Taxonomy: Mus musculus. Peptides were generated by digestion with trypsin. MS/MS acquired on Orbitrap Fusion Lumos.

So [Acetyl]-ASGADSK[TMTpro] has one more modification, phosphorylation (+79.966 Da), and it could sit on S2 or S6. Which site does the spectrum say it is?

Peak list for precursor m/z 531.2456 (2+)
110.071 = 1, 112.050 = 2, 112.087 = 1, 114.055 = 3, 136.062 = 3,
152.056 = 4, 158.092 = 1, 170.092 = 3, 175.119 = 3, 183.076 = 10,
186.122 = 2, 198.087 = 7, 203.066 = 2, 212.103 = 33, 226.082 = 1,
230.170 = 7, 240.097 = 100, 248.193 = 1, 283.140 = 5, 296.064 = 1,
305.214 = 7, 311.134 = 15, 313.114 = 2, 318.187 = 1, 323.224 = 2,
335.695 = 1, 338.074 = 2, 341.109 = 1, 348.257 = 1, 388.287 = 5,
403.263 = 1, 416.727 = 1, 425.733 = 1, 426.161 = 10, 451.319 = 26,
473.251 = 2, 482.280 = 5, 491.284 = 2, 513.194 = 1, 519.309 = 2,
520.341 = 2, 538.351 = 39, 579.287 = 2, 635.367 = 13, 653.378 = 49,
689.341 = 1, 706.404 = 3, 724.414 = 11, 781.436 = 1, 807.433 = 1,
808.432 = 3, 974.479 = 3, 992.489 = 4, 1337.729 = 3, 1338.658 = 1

S2 is the modified position, so the peptide reads [Acetyl]-AS[Phospho]GADSK[TMTpro]. On the basis of y2 at 538.351, y3 at 653.378 and y4 at 724.414, the site that fits is S2, not S6.

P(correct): 0.99
What each peak is: 114.06 (b1) | 183.08 (b2-H3PO4) | 203.07 (int. DS) | 240.10 (b3-H3PO4) | 296.06 (int. S[Phospho]GA) | 305.21 (tag ion) | 311.13 (b4-H3PO4) | 338.07 (b3) | 425.73 (y6-H3PO4(2+)) | 426.16 (b5-H3PO4) | 451.32 (y1) | 513.19 (b6-H3PO4) | 520.34 (y2-H2O) | 538.35 (y2) | 635.37 (y3-H2O) | 653.38 (y3) | 706.40 (y4-H2O) | 724.41 (y4) | 781.44 (y5)